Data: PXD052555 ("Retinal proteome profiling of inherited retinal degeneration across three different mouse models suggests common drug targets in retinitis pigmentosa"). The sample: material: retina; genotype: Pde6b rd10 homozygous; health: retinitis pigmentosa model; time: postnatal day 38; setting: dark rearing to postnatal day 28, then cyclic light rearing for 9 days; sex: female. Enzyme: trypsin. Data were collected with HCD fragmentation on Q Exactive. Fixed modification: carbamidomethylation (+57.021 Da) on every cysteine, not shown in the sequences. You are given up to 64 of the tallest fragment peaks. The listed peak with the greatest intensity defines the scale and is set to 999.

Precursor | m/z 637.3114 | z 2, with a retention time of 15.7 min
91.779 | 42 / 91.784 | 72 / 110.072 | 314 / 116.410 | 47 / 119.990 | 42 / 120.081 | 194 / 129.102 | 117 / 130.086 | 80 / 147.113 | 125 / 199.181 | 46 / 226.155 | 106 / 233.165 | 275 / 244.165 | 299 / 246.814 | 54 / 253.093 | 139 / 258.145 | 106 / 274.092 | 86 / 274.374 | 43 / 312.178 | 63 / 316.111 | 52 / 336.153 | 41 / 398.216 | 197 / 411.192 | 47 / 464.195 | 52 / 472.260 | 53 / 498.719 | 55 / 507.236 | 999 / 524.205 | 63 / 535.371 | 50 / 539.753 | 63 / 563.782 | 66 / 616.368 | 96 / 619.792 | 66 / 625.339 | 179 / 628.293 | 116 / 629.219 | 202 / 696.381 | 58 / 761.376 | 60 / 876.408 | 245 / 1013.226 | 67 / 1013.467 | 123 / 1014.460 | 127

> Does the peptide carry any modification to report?
No reportable modification.

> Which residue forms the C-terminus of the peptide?
K (lysine).

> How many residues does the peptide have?
The peptide is 11 residues long.

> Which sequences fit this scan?
FIHDQTSSNPK [secure, 99%]

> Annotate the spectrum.
| m/z | ion |
|---|---|
| 110.072 | imm. H |
| 120.081 | imm. F |
| 129.102 | y1-H2O |
| 130.086 | y1-NH3 |
| 147.113 | y1 |
| 226.155 | y2-H2O |
| 233.165 | a2 |
| 244.165 | y2 |
| 253.093 | HD internal |
| 398.216 | b3 |
| 498.719 | y9-NH3++ |
| 507.236 | y9++ |
| 563.782 | y10++ |
| 761.376 | y7 |
| 876.408 | y8 |
| 1013.467 | y9 |

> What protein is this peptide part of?
Tricarboxylate transport protein, mitochondrial (Slc25a1, Q8JZU2), residues 150 to 160.

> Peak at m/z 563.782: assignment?
m/z 563.782 is due to y10++, that is, the last 10 residues (IHDQTSSNPK), charge 2+.

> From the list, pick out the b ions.
b3.